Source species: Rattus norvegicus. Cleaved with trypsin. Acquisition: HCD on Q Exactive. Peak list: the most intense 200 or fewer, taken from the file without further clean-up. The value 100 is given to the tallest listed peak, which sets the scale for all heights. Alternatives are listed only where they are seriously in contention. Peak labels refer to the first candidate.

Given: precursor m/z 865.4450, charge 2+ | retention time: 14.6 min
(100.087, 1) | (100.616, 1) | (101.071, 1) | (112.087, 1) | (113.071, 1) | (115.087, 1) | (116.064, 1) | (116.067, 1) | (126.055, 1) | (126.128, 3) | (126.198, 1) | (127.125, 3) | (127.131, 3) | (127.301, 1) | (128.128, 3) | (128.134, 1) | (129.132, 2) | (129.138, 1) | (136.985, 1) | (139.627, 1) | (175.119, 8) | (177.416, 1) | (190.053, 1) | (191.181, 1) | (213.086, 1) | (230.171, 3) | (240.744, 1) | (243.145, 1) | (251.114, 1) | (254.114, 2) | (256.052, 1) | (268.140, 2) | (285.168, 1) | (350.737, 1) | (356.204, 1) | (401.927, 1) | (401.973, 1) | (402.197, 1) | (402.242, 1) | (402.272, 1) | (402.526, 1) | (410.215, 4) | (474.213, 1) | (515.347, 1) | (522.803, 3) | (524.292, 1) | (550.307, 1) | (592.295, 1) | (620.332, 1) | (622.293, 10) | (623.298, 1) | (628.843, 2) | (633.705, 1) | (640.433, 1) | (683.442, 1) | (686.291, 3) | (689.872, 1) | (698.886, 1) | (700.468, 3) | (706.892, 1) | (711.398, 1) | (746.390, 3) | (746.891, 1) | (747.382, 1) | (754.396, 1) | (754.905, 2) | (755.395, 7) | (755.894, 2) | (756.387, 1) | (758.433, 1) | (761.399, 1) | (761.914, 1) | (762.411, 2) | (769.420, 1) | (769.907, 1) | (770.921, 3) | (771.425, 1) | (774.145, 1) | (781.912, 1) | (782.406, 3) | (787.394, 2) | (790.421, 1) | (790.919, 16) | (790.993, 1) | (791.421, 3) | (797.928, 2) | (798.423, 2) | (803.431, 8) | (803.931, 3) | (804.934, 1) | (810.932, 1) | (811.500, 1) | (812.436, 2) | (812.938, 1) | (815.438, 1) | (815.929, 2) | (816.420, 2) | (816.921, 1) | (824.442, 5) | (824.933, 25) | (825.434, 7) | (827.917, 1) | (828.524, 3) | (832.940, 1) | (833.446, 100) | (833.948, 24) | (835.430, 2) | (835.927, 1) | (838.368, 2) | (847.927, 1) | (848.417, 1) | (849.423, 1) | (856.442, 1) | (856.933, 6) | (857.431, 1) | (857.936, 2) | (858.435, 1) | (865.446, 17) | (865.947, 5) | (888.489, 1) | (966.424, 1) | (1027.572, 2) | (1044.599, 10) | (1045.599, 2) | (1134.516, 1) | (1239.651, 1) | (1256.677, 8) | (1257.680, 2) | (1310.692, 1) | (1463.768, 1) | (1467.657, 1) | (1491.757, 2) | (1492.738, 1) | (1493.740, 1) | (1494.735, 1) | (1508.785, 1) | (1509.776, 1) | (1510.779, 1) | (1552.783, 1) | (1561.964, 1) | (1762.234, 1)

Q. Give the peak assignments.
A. y1+ +R (175.119); y4+ +PAK(tmt) (700.468); y5+ +Q (828.524); y7+ +SE (1044.599); y7++ (522.803); y9+ +PD (1256.677); y9++ (628.843); y10++ +R (706.892); y11++ +Q (770.921); b1+ +(ac)-M(ox) (190.053); b3+ +QR (474.213); b5+ +PD (686.291); y2-NH3+ (515.347); y4-NH3+ (683.442); y5-NH3+ (811.500); y7-NH3+ (1027.572); y9-NH3+ (1239.651); y9-NH3++ (620.332); y11-H2O++ (761.914); y11-NH3++ (762.411); b2-CH4SO+ (254.114); b3-CH4SO+ (410.215); b5-CH4SO+ (622.293); b7-CH4SO+ (838.368); b8-CH4SO+ (966.424); b10-CH4SO+ (1134.516); parent-CH4SO++ (833.446); parent-H2O++ (856.442); parent-NH3++ (856.933); parent++ (865.446); immonium Q (101.071); immonium R-NH3 (112.087); intact tag (230.171); reporter ion (126.128); reporter ion (127.125); reporter ion (127.131); reporter ion (128.128); reporter ion (128.134); reporter ion (129.132); reporter ion (129.138); b5-CH4SO+ iso1 (623.298); y11++ iso1 (771.425); parent-CH4SO++ iso1 (833.948); parent-NH3++ iso1 (857.431); parent-NH3++ iso2 (857.936); parent-NH3++ iso3 (858.435); parent++ iso1 (865.947); y7+ iso1 (1045.599); y9+ iso1 (1257.680)

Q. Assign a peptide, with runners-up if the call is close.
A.
#1 (ac)-M(ox)QRPDSEQPAK(tmt)R (very strong)

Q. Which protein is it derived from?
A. Deoxynucleoside triphosphate triphosphohydrolase SAMHD1 (Samhd1, D3Z898), residues 1 to 12; the same sequence is also encoded elsewhere (other genes: 1).

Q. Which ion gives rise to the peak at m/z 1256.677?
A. The annotation at m/z 1256.677 is y9+, which stands for the last 9 residues (PDSEQPAKR), charge 1+.

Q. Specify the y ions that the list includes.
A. y1, y4, y5, y7, y9, y10 and y11.